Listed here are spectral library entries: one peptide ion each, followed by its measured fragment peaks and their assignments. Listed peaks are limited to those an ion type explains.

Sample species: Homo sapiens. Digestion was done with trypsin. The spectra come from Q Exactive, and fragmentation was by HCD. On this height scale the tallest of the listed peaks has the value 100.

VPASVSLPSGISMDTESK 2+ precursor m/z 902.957
129.102 <27> <y1-H2O>
130.086 <6> <y1-NH3>
141.102 <13> <internal PA-CO>
147.112 <8> <y1>
169.097 <22> <internal PA>
169.133 <23> <a2>
187.107 <7> <internal SV>
197.128 <31> <b2>
201.123 <11> <internal SL>
234.145 <14> <y2>
238.118 <27> <internal PAS-H2O>
256.129 <30> <internal PAS>
268.165 <14> <b3>
274.140 <10> <internal SVS>
327.202 <19> <a4>
337.186 <54> <b4-H2O>
345.176 <7> <y3-H2O>
355.197 <39> <b4>
426.271 <11> <a5>
436.256 <11> <b5-H2O>
442.228 <13> <internal PASVS>
454.264 <6> <b5>
464.235 <12> <y4>
523.285 <14> <b6-H2O>
555.313 <8> <internal PASVSL>
579.265 <10> <y5>
636.369 <6> <b7-H2O>
710.306 <11> <y6>
797.332 <21> <y7>
967.437 <9> <y9>
1054.466 <10> <y10>
1133.508 <14> <y11-H2O>
1151.523 <100> <y11>
1351.633 <26> <y13>
Match confidence: high